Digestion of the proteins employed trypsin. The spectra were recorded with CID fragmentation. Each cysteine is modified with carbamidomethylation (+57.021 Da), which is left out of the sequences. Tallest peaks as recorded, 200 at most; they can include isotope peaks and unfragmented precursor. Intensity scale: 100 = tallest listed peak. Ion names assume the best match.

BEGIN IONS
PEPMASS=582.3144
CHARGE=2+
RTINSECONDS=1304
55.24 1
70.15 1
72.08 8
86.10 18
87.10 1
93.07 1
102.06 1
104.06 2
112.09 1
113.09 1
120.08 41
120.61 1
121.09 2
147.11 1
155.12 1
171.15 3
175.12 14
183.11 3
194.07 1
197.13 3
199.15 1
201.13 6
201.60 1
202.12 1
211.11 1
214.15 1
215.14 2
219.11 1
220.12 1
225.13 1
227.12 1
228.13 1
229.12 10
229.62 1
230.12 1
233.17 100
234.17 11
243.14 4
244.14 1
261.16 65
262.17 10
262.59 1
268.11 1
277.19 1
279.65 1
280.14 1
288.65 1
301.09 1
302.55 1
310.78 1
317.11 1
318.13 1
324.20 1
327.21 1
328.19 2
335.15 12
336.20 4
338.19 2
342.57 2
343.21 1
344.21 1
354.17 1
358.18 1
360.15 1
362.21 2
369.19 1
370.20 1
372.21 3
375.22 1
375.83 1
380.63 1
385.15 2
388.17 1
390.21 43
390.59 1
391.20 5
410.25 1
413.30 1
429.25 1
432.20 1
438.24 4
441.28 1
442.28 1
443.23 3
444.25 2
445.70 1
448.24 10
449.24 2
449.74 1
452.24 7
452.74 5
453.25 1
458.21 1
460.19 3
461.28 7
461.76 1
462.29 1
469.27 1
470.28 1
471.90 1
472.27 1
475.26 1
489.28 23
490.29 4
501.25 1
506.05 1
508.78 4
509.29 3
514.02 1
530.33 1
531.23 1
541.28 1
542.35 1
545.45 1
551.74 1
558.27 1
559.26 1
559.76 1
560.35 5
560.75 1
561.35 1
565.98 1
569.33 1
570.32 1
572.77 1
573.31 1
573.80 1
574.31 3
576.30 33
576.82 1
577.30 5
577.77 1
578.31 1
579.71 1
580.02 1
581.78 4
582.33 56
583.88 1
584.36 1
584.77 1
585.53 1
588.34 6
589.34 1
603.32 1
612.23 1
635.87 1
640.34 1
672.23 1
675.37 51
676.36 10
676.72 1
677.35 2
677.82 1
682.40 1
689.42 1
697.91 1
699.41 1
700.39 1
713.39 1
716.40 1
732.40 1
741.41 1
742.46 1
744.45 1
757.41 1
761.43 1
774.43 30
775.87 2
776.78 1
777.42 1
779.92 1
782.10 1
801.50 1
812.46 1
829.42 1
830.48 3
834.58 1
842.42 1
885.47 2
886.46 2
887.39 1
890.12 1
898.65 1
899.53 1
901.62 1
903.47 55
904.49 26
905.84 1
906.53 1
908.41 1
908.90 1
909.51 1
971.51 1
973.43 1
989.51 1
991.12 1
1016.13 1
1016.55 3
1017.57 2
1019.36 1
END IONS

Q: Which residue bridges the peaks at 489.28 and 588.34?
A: That is a gap of 99.06, so it matches valine (V) (residue mass 99.07).

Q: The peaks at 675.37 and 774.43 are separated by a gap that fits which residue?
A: Gap: 99.06 | Match: valine (V) | Residue mass: 99.07

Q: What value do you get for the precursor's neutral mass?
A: Evaluating 2 × (m/z − 1.00728) gives 1162.614 Da.

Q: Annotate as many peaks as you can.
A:
175.12  y1 +R
335.15  y2 +C
448.24  y3 +L
576.30  y4 +Q
288.65  y4^2
675.37  y5 +V
338.19  y5^2
774.43  y6 +V
903.47  y7 +E
452.24  y7^2
1016.55  y8 +L
508.78  y8^2
261.16  b2 +FL
390.21  b3 +E
489.28  b4 +V
588.34  b5 +V
716.40  b6 +Q
989.51  b8 +LC
559.26  y4-NH3
280.14  y4-NH3^2
757.41  y6-NH3
885.47  y7-H2O
886.46  y7-NH3
443.23  y7-H2O^2
570.32  b5-H2O
812.46  b7-NH3
971.51  b8-H2O
233.17  a2
362.21  a3
560.35  a5
573.31  prec-H2O^2
573.80  prec-NH3^2
199.15  int. VV
211.11  int. EV-H2O
215.14  int. LE-CO
229.12  int. EV
243.14  int. LE
328.19  int. EVV
441.28  int. LEVV
72.08  immonium V
86.10  immonium L/I
102.06  immonium E
120.08  immonium F
121.09  immonium F 13C
262.17  b2 13C
509.29  y8^2 13C
561.35  a5 13C
577.30  y4 13C
578.31  y4 13C2
589.34  b5 13C

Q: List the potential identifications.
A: FLEVVQLCR (99%)

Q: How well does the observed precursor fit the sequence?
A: The expected m/z is 582.3157, making the error -2.2 ppm.

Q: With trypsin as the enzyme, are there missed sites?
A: Zero.

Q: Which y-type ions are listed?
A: y1, y2, y3, y4, y5, y6, y7 and y8.

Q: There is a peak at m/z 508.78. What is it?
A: The peak at m/z 508.78 is y8^2: the last 8 residues (LEVVQLCR), charge 2+.